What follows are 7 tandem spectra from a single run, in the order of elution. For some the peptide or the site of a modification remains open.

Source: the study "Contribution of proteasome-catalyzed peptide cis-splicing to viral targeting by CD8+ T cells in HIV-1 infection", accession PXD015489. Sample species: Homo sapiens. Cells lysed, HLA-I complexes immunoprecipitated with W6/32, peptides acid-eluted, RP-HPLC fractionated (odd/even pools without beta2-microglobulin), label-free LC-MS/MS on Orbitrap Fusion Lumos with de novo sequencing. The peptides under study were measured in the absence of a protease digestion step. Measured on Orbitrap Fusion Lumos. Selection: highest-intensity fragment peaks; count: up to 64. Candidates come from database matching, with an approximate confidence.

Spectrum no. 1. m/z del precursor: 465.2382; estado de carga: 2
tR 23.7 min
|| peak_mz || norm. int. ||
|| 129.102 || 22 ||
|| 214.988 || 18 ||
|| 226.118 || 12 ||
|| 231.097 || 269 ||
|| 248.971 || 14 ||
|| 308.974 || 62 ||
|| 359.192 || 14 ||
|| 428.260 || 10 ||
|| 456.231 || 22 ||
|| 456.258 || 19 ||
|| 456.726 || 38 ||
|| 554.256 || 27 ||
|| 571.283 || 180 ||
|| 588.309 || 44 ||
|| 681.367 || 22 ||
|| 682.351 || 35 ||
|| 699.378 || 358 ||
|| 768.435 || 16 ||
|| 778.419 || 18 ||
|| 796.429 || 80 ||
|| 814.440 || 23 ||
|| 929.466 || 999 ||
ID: REGIDKPD
ID confidence: very high
Marked peaks:
ion	m/z
y2 +PD	231.097
y3 +K	359.192
b4	456.258
b5 +D	571.283
b6 +K	699.378
b7 +P	796.429
b5-NH3	554.256
b6-H2O	681.367
b6-NH3	682.351
b7-H2O	778.419
a4	428.260
a7	768.435
precursor-H2O^2	456.231
precursor-NH3^2	456.726
precursor	929.466

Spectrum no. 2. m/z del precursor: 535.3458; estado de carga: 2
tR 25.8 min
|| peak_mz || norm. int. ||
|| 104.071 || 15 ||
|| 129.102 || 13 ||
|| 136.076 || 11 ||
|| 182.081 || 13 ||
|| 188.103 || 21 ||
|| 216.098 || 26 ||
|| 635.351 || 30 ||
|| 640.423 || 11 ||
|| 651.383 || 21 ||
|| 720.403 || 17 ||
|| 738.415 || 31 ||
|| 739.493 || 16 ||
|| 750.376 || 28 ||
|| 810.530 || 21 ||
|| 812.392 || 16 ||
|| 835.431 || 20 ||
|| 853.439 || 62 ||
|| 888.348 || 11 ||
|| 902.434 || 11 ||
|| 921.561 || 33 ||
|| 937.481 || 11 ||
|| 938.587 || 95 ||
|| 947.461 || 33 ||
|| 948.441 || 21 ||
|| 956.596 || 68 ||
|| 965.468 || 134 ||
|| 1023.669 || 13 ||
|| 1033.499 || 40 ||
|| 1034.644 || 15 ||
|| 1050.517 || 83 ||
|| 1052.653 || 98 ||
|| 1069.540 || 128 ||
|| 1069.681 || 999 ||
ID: NIRKKVAQL
ID confidence: moderate
Close rivals: RKVQKVAQL (very low)
Marked peaks (top candidate):
ion	m/z
b5	640.423
b6 +V	739.493
b7 +A	810.530
b8 +Q	938.587
b8-NH3	921.561
precursor	1069.681

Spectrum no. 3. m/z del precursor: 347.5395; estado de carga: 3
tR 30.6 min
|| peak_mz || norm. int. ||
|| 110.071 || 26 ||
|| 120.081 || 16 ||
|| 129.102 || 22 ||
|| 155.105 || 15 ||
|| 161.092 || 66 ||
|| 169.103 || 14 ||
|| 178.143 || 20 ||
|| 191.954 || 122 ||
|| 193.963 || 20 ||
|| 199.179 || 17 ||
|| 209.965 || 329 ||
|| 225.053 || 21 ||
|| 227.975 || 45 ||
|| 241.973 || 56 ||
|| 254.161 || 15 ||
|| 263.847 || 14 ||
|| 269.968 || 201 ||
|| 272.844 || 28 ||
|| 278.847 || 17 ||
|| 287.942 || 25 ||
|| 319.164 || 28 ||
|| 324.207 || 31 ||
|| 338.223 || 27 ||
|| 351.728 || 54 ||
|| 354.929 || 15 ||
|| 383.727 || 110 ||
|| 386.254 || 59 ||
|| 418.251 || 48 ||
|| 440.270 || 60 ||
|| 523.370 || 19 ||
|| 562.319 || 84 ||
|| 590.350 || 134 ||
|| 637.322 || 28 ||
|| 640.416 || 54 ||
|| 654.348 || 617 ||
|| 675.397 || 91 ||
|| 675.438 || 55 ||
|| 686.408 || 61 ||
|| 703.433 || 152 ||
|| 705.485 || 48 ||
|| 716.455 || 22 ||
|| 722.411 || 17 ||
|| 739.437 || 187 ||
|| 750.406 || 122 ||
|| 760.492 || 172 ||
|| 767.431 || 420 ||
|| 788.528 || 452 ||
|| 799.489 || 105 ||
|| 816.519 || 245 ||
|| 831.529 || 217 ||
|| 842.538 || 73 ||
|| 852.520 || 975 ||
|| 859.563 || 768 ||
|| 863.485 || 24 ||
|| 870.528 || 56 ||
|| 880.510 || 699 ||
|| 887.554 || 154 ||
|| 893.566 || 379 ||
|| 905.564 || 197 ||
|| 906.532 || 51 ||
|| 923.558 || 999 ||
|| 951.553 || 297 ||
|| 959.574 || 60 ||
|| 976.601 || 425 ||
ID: M[Oxidation]PRPRLLAA
ID confidence: high
Marked peaks:
ion	m/z
y2 +AA	161.092
y6	640.416
y8 +PR	893.566
b5	654.348
b6 +L	767.431
b7 +L	880.510
b8 +A	951.553
b5-CH4SO	590.350
b5-NH3	637.322
b5-NH3^2	319.164
b6-CH4SO	703.433
b6-NH3	750.406
b7-CH4SO	816.519
b7-NH3	863.485
b8-CH4SO	887.554
a6	739.437
a7	852.520
a8	923.558

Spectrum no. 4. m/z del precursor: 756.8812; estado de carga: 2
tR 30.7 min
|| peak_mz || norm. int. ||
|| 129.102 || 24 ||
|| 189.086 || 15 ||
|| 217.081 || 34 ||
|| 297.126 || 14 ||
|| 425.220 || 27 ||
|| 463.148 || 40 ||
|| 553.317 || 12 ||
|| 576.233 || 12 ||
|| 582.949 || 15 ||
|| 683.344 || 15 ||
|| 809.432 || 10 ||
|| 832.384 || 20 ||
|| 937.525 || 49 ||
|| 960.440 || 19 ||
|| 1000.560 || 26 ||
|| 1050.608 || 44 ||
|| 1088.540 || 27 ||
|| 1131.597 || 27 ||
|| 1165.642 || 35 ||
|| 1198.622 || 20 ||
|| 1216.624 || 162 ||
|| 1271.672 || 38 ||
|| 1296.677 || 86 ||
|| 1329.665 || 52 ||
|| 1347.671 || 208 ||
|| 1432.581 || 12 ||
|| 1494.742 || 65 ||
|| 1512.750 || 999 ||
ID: SEMDIKQQKKMF
ID confidence: very high
Marked peaks:
ion	m/z
y2 +MF	297.126
y3 +K	425.220
y4 +K	553.317
y6 +QQ	809.432
y7 +K	937.525
y8 +I	1050.608
y9 +D	1165.642
y10 +M	1296.677
b2 +SE	217.081
b4 +MD	463.148
b5 +I	576.233
b7 +KQ	832.384
b8 +Q	960.440
b9 +K	1088.540
b10 +K	1216.624
b11 +M	1347.671
b10-H2O	1198.622
b11-H2O	1329.665
a2	189.086
precursor	1512.750

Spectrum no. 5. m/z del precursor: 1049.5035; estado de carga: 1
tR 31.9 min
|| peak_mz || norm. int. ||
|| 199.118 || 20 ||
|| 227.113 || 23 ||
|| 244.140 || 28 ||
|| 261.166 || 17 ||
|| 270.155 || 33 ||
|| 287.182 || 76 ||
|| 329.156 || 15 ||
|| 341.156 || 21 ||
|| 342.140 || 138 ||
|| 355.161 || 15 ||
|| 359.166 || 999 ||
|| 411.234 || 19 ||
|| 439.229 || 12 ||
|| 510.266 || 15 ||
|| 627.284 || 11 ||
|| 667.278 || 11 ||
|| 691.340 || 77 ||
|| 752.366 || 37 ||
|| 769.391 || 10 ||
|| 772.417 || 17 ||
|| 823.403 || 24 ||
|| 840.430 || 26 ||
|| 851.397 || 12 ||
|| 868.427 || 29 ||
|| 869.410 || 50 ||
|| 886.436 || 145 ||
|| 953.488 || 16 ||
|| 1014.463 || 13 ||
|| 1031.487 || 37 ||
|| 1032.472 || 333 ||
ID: RSDPGGGGLAY
ID confidence: high
Marked peaks:
ion	m/z
y8	691.340
b2 +RS	244.140
b3 +D	359.166
b7	627.284
b10 +GLA	868.427
b8-NH3	667.278
b10-NH3	851.397
a10	840.430
precursor-H2O	1031.487
precursor-NH3	1032.472
int(PGGGGL)	439.229

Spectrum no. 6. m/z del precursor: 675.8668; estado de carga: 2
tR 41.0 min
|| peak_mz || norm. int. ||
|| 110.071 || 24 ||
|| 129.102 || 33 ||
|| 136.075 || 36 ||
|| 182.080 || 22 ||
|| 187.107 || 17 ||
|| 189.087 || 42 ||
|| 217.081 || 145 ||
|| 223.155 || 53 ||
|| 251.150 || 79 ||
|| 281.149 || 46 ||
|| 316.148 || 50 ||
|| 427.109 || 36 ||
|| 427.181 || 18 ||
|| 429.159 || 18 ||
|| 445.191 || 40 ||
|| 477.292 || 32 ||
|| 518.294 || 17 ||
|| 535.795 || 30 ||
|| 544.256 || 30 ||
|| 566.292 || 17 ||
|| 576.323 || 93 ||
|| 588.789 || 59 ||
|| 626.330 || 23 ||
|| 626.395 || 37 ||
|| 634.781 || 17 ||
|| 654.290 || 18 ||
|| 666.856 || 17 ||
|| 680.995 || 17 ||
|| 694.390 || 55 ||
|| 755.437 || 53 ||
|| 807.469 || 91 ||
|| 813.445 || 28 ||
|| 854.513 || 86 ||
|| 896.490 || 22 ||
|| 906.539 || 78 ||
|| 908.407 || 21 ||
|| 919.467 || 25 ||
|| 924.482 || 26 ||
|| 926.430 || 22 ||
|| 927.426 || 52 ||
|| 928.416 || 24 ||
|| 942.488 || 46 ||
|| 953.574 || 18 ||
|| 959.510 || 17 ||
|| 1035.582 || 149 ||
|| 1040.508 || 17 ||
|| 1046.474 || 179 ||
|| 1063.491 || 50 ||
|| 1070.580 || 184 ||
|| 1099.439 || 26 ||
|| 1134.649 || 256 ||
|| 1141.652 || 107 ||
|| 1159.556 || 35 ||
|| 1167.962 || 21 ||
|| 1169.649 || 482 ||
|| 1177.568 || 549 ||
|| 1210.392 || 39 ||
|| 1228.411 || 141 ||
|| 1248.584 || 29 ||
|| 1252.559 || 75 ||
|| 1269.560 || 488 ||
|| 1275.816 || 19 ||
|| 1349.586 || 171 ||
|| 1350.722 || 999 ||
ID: SEVEVLREKVY
ID confidence: very high
Marked peaks:
ion	m/z
y1 +Y	182.080
y2 +V	281.149
y5 +REK	694.390
y6 +L	807.469
y7 +V	906.539
y8 +E	1035.582
y8^2	518.294
y9 +V	1134.649
b2 +SE	217.081
b3 +V	316.148
b4 +E	445.191
b5 +V	544.256
b7 +LR	813.445
b8 +E	942.488
b9 +K	1070.580
b9^2	535.795
b10 +V	1169.649
b4-H2O	427.181
b8-H2O	924.482
b10-H2O^2	576.323
a2	189.087
a10	1141.652
precursor-H2O^2	666.856
precursor	1350.722
imm Y	136.075

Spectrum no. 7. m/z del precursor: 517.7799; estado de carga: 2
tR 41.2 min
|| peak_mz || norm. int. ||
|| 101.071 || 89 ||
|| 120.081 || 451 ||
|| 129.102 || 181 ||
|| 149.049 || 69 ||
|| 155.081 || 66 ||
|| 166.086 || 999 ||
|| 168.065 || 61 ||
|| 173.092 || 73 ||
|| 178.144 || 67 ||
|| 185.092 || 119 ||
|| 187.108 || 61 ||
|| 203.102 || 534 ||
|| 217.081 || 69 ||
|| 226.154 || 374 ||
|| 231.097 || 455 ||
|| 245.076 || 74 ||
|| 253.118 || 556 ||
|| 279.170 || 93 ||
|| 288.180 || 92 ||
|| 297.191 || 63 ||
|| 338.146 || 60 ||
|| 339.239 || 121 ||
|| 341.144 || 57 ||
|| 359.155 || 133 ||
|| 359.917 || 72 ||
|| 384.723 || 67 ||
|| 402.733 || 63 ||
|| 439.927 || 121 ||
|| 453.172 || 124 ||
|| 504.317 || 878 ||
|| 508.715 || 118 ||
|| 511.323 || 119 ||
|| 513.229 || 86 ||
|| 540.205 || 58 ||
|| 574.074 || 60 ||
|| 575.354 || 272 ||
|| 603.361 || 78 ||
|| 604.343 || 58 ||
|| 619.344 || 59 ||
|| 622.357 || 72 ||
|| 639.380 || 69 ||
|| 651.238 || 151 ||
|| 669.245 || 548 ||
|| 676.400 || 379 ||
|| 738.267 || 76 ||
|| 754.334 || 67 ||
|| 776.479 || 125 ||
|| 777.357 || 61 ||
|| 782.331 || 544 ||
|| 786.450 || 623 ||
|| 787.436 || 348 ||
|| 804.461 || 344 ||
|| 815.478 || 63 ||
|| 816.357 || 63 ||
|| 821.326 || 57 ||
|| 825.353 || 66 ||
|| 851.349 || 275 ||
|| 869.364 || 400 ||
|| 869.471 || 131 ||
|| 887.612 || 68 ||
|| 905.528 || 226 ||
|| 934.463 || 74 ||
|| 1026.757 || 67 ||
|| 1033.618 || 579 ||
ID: TEQTAPKIF
ID confidence: very high
Marked peaks:
ion	m/z
y1 +F	166.086
y2 +I	279.170
y4 +PK	504.317
y5 +A	575.354
y5^2	288.180
y6 +T	676.400
y7 +Q	804.461
y7^2	402.733
b2 +TE	231.097
b3 +Q	359.155
b8	869.471
y7-H2O	786.450
y7-NH3	787.436
b3-H2O	341.144
b5-H2O	513.229
a2	203.102
int(TA-H2O)	155.081
int(TA)	173.092
int(PK)	226.154
int(APK)	297.191
int(PKI)	339.239
imm Q	101.071
imm F	120.081
Likely also present: AEHDSELSF, 2+, precursor 517.73. Ions: y2 253.118, b3 338.146, b4 453.172, b5 540.205, b6 669.245, b7 782.331, b8 869.364